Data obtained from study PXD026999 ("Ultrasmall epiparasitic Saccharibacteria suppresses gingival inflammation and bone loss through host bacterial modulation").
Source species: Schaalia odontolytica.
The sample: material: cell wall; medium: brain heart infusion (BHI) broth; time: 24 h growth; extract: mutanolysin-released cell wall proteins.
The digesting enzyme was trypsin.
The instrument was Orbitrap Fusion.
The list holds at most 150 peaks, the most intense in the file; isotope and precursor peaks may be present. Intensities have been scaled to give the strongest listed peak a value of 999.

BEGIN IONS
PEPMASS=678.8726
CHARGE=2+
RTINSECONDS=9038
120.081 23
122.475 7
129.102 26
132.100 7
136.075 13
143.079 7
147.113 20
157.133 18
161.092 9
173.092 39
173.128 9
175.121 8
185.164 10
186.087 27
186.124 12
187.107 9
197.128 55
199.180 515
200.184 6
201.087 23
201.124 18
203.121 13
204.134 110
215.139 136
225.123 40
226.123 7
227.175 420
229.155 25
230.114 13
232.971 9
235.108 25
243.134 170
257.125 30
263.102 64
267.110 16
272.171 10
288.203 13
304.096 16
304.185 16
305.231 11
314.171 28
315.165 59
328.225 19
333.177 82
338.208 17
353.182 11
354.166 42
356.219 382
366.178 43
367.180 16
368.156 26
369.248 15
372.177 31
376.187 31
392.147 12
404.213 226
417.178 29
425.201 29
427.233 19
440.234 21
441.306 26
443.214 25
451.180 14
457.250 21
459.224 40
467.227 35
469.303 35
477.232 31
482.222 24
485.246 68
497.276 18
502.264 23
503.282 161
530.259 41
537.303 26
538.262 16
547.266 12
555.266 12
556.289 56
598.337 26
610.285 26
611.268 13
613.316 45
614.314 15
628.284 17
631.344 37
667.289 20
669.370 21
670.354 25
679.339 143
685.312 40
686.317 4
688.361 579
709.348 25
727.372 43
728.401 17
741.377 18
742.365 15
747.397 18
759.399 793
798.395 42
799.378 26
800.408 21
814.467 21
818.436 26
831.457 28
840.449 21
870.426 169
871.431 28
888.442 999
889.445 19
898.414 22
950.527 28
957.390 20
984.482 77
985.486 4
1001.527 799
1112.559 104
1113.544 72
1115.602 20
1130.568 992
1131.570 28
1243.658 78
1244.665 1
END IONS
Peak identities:
888.442 y9+
1130.568 y11+
1001.527 y10+
759.399 y8+
688.361 y7+
199.180 a2+
227.175 b2+
356.219 b3+
404.213 y4+
243.134 internal LE
870.426 y9-H2O+
503.282 y5+
215.139 internal LE-CO
204.134 y2+
1112.559 y11-H2O+
333.177 y3+
1243.658 y12+
1113.544 y11-NH3+
315.165 y3-H2O+
354.166 internal EIE-H2O
225.123 internal LE-H2O
173.092 internal EA-CO
631.344 y6+
469.303 b4+
372.177 internal EIE
257.125 internal AGQ
314.171 internal IEA
1131.570 y11+ iso1
871.431 y9-H2O+ iso1
186.087 internal GQ
129.102 y1-H2O+
441.306 a4+
443.214 internal EIEA
670.354 precursor-NH3++
201.087 internal EA
147.113 y1+
328.225 a3+
889.445 y9+ iso1
338.208 b3-H2O+
742.365 y8-NH3+
186.124 y2-H2O+
187.107 y2-NH3+
200.184 a2+ iso1
1244.665 y12+ iso1
Assignment: LLEIEAGQVAEGK
Match probability: 99%
Modified residues: none
Molecular formula: C59H101N15O21
Monoisotopic mass: 1355.7296 Da
Error: +0.7 ppm
Matched intensity: 79%
Backbone bonds with an ion: 12 of 12
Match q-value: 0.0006
Neutral mass: 1355.731 Da
Cleavage: one end was not made by the enzyme
Order taken from the database: none